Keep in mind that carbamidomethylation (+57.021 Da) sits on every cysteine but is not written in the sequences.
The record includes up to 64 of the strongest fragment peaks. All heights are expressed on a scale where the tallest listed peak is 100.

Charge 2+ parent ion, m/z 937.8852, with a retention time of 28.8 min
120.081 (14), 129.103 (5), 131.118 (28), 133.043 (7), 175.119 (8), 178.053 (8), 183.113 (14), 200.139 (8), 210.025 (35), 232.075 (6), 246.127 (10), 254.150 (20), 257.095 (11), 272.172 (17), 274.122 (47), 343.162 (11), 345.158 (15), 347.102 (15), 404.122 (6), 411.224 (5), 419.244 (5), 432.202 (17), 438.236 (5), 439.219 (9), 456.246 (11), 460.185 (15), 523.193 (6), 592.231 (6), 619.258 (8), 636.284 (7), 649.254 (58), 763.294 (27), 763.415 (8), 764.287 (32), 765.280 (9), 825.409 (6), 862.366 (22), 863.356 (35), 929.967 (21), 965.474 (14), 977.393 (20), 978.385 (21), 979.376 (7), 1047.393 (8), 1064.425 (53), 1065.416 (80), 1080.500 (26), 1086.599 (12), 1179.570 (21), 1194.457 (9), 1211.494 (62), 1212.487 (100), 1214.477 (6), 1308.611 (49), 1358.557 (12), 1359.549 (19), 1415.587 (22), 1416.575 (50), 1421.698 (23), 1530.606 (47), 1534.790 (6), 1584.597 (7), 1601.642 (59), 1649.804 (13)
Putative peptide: LCAN[+0.9840]GFFSDVNGCCPR - 0.98
Formula: C77H115N23O26S3; Calculated mass: 1873.7546 Da; Mass error: +0.7 ppm; Intensity explained: 45%; Precursor neutral mass: 1873.756 Da; Residues whose order the peaks leave open: L1-C2
Peak annotations: 175.119 is y1 | 272.172 is y2 | 432.202 is y3 | 592.231 is y4 | 649.254 is y5 | 763.294 is y6 | 862.366 is y7 | 977.393 is y8 | 1064.425 is y9 | 1211.494 is y10 | 1358.557 is y11 | 1415.587 is y12 | 1530.606 is y13 | 1601.642 is y14 | 274.122 is b2 | 345.158 is b3 | 460.185 is b4 | 1047.393 is y9-NH3 | 1194.457 is y10-NH3 | 246.127 is a2 | 232.075 is internal-CA | 347.102 is internal-CAN[+0.9840] | 404.122 is internal-CAN[+0.9840]G | 120.081 is F immonium | 133.043 is C(cam) immonium | 1359.549 is y11+i

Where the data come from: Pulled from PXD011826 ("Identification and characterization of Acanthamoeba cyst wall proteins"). Species of origin: Acanthamoeba castellanii str. Neff. The sample: strain: Neff; material: purified mature cyst walls. Peptides were generated by digestion with trypsin.